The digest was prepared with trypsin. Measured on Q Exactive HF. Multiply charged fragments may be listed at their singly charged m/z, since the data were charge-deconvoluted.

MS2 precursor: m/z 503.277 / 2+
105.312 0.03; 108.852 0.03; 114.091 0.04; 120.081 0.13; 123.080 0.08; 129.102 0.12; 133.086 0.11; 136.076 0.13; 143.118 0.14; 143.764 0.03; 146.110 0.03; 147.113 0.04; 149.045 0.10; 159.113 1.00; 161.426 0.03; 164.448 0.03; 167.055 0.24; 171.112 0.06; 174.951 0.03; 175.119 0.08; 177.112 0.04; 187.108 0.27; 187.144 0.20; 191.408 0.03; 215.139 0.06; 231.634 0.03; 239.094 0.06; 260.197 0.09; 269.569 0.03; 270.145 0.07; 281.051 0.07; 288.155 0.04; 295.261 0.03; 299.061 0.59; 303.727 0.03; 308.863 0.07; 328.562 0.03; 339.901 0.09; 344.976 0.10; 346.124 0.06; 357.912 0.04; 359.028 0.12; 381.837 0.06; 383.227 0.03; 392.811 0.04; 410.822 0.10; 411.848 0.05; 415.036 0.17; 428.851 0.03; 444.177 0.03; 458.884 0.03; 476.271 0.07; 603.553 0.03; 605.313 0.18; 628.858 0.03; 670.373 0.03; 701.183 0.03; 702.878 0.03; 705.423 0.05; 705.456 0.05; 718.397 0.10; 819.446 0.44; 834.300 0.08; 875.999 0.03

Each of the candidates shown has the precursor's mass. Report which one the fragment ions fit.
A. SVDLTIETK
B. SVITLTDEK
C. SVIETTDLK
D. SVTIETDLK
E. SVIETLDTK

D
Matched fragment ions of the b and y series: 3 for A, 4 for B, 5 for C, 8 for D and 4 for E.

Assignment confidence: high, 99%
Fragment ions: 129.10 y1-H2O; 147.11 y1; 159.11 a2; 187.11 b2; 260.20 y2; 270.15 b3-H2O; 288.16 b3; 346.12 int ETD; 383.23 b4-H2O; 476.27 y4; 605.31 y5; 718.40 y6; 819.45 y7